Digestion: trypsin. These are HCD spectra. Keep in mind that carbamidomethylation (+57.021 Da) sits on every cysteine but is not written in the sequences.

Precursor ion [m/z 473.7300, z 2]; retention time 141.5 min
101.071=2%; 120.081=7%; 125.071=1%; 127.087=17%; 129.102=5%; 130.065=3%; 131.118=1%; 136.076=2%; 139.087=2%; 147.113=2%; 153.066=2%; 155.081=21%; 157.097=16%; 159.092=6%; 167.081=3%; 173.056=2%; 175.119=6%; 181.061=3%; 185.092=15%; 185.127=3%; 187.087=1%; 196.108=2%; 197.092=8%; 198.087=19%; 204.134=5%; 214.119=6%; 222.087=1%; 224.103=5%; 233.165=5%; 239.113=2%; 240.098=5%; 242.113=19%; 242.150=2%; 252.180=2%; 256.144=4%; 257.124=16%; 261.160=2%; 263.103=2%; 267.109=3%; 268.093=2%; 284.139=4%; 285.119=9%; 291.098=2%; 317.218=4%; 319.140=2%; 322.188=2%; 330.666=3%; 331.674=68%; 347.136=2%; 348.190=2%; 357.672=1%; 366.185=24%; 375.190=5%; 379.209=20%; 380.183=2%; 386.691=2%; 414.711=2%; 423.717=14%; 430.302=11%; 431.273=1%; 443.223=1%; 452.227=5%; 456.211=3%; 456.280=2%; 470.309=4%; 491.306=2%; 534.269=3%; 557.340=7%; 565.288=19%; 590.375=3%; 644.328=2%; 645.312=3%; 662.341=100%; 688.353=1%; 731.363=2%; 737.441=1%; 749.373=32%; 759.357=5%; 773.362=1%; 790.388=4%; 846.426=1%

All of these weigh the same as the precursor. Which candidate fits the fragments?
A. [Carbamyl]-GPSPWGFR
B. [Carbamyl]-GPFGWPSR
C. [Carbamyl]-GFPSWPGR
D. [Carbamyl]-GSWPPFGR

Answer: A
Count the b and y ions that match: 12 for A, 6 for B, 3 for C and 4 for D.

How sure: 99%
What each peak is: 175.119 y1 +R, 322.188 y2 +F, 379.209 y3 +G, 565.288 y4 +W, 662.341 y5 +P, 331.674 y5^2, 749.373 y6 +S, 375.190 y6^2, 846.426 y7 +P, 423.717 y7^2, 198.087 b2 +[Carbamyl]-GP, 285.119 b3 +S, 645.312 y5-NH3, 731.363 y6-H2O, 366.185 y6-H2O^2, 414.711 y7-H2O^2, 267.109 b3-H2O, 257.124 a3, 157.097 PS-CO internal, 167.081 PS-H2O internal, 185.092 PS internal, 256.144 PW-CO internal, 284.139 PW internal, 120.081 immonium F, 159.092 immonium W